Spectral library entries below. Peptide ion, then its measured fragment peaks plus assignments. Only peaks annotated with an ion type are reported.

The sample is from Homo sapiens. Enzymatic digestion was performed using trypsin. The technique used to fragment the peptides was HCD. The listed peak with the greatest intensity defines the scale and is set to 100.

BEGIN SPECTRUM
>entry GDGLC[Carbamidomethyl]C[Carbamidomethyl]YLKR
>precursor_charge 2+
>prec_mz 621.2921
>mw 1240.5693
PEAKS
(133.043 12) = C(cam) immonium
(136.076 6) = Y immonium
(143.118 25) = int. GL-CO
(145.061 5) = a2+
(171.113 10) = int. GL
(173.056 15) = b2+
(175.119 41) = y1+
(230.077 30) = b3+
(274.122 4) = int. LC[Carbamidomethyl]
(286.187 6) = y2-NH3+
(303.214 16) = y2+
(315.166 20) = a4+
(321.068 8) = int. C[Carbamidomethyl]C[Carbamidomethyl]
(331.144 3) = int. GLC[Carbamidomethyl]
(343.161 5) = b4+
(370.199 4) = y5++
(416.298 14) = y3+
(437.185 3) = int. C[Carbamidomethyl]YL
(441.700 5) = y6-NH3++
(450.214 23) = y6++
(484.133 8) = int. C[Carbamidomethyl]C[Carbamidomethyl]Y
(506.757 5) = y7++
(535.269 8) = y8++
(579.361 29) = y4+
(722.362 4) = y5-NH3+
(739.392 59) = y5+
(882.395 10) = y6-NH3+
(899.423 100) = y6+
(1012.510 4) = y7+
(1069.528 12) = y8+
END SPECTRUM
Reliability: very strong, 99%